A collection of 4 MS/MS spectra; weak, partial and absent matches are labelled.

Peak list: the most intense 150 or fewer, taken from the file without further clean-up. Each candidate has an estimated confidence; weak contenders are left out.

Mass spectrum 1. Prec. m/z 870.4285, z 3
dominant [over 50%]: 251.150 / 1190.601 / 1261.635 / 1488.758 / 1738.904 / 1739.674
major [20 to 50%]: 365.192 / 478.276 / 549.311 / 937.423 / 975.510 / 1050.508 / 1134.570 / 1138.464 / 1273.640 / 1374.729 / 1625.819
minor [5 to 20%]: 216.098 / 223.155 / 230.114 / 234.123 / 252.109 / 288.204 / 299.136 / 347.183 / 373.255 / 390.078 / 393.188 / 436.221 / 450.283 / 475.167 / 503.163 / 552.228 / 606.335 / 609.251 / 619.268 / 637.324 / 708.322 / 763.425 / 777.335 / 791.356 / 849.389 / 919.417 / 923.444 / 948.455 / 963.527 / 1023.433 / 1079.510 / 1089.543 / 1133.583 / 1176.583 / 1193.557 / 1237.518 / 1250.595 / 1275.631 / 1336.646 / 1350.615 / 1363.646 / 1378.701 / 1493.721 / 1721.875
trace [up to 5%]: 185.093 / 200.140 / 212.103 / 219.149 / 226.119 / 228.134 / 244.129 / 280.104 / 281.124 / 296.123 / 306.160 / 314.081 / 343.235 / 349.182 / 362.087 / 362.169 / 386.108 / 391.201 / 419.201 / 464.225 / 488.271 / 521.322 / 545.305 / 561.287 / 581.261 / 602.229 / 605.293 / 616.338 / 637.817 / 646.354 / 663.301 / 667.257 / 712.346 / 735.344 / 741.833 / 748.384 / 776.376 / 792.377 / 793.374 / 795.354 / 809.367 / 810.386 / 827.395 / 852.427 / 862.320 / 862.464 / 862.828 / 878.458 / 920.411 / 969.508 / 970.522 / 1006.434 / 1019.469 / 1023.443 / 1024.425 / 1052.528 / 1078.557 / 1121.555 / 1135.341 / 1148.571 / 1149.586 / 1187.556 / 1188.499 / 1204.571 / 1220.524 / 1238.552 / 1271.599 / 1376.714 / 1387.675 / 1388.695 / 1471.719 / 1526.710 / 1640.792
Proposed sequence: GH(cam)NGWVTQIATNPSNPDTILSSSR
Conf.: toss-up, 55%
Close rivals: (cam)-GHNGWVTQIATNPSNPDTILSSSR - long shot, 20%; other - long shot, 25%
Annotation, taking the likeliest candidate:
252.109	b2
281.124	int. NPS-H2O
296.123	b5-H2O++
299.136	int. NPS
349.182	y3
436.221	y4
552.228	int. H(cam)NGW
561.287	b10++
581.261	a5
609.251	b5
637.324	y12++
708.322	b6
763.425	y7
791.356	b7-H2O
809.367	b7
878.458	y8
919.417	b8-H2O
937.423	b8
975.510	y9
1050.508	b9
1089.543	y10
1121.555	b10
1176.583	y11
1204.571	b11-H2O
1273.640	y12
1336.646	b12
1387.675	y13
1471.719	y14-NH3

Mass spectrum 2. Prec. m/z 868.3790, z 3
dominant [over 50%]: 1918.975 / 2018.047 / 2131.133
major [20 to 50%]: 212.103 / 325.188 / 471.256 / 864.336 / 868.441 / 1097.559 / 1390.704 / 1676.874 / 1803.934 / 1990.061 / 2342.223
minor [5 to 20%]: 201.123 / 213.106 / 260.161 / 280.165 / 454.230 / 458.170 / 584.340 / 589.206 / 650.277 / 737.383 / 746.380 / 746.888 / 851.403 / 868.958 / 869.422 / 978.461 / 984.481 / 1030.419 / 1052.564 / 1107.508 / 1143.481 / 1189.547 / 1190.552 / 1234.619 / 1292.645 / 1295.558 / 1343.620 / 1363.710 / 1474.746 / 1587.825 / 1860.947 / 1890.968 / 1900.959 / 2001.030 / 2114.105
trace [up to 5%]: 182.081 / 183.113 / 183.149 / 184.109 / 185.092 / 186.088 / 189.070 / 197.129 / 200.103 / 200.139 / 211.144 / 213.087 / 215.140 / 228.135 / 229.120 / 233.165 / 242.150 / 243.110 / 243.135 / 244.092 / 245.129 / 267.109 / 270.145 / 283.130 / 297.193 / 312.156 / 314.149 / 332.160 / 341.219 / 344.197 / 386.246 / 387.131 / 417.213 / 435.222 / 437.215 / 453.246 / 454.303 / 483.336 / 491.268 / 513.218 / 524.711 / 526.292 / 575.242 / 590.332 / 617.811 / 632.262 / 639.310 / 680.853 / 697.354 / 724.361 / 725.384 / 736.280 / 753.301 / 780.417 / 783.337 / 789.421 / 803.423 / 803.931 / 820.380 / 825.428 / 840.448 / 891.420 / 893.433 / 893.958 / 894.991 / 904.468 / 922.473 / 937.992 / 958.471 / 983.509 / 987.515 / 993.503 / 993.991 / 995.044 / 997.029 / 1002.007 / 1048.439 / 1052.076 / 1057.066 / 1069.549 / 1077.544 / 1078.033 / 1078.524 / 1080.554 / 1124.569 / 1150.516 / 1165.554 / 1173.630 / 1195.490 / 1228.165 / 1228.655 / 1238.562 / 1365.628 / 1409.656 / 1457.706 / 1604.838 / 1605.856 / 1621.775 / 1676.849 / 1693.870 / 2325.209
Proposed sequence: C(cam)PEAMFQPSFLGMESAGIHETTY
Conf.: very likely, 90%
Close rivals: none close
Annotation:
182.081	y1
283.130	y2
387.131	b3
458.170	b4
513.218	y4
589.206	b5
632.262	y5-H2O
650.277	y5
736.280	b6
820.380	y7
864.336	b7
891.420	y8
978.461	y9
1030.419	b9-H2O
1107.508	y10
1195.490	b10
1295.558	y12

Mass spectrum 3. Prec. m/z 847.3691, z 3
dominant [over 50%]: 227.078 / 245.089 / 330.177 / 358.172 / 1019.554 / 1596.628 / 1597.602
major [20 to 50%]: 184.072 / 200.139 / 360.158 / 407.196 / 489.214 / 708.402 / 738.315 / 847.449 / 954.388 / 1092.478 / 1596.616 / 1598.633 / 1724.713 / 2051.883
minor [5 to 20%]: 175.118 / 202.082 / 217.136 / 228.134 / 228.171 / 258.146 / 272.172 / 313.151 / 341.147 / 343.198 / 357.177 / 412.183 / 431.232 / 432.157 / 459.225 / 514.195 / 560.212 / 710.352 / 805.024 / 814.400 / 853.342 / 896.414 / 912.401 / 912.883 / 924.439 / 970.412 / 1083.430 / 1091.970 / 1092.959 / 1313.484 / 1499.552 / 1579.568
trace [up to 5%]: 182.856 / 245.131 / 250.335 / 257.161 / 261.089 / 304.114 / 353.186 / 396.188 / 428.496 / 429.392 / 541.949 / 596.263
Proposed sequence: (carb)-SNIMLDVKPWDDETDMAEMEK
Conf.: very likely, 90%
Close rivals: none close
Annotation:
200.139	int. NI-CO
217.136	int. IM-CO
227.078	b2-H2O
228.134	int. NI
228.171	int. VK
245.089	b2
245.131	int. IM
258.146	y2-H2O
261.089	int. EM
330.177	a3
341.147	b3-NH3
343.198	int. DVK
358.172	b3
360.158	int. MLD
407.196	y3
459.225	int. MLDV
489.214	b4
514.195	int. PWDD
738.315	y6
853.342	y7
912.401	y15++
954.388	y8
1083.430	y9
1091.970	y18++
1092.478	y18++ isotope
1313.484	y11
1499.552	y12
1596.616	y13
1724.713	y14
2051.883	y17

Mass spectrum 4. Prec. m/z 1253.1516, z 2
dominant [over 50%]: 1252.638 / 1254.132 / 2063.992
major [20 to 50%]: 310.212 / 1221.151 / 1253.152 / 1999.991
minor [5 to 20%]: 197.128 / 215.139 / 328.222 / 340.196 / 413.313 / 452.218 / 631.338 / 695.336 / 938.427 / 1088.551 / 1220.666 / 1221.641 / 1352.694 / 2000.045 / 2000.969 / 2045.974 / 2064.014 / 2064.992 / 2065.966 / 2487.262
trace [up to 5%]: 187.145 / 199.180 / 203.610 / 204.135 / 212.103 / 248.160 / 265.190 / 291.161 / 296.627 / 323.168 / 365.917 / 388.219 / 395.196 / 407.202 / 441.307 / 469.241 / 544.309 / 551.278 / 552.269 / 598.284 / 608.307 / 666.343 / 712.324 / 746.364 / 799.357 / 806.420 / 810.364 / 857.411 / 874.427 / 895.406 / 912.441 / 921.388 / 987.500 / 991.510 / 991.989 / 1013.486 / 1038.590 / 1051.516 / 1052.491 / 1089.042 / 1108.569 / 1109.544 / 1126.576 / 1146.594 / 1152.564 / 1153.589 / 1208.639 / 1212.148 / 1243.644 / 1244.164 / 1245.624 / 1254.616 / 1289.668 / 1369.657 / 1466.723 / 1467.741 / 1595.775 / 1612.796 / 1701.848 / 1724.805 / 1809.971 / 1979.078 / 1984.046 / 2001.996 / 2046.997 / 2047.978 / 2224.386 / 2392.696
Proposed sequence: ITLIPNKEENSLTIQDSGVGM(ox)TK as its M+1 isotope
Conf.: near certain, 99%
Close rivals: none close
Annotation:
187.145	a2
197.128	b2-H2O
212.103	int. PN
215.139	b2
248.160	y2
310.212	b3-H2O
328.222	b3
340.196	int. PNK
388.219	y4-CH4SO
395.196	y3
413.313	a4
441.307	b4
452.218	y4
469.241	int. PNKE
544.309	y6-CH4SO
551.278	y5
598.284	int. PNKEE
608.307	y6
631.338	y7-CH4SO
695.336	y7
712.324	int. PNKEEN
746.364	y8-CH4SO
810.364	y8
874.427	y9-CH4SO
921.388	y9-NH3
938.427	y9
1038.590	b9
1051.516	y10
1152.564	y11
1243.644	parent-H2O++
1352.694	y13
1466.723	y14
1595.775	y15
1724.805	y16
1809.971	b16
1999.991	y19-CH4SO
2045.974	y19-H2O
2063.992	y19
2064.992	y19 isotope

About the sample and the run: Sample organism: Nematostella vectensis. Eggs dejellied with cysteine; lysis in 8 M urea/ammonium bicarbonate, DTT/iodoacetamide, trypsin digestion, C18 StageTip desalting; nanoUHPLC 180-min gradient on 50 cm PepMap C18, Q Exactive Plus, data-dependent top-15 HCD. Proteolysis was carried out with trypsin. Charge deconvolution was applied to those fragments whose charge was readable.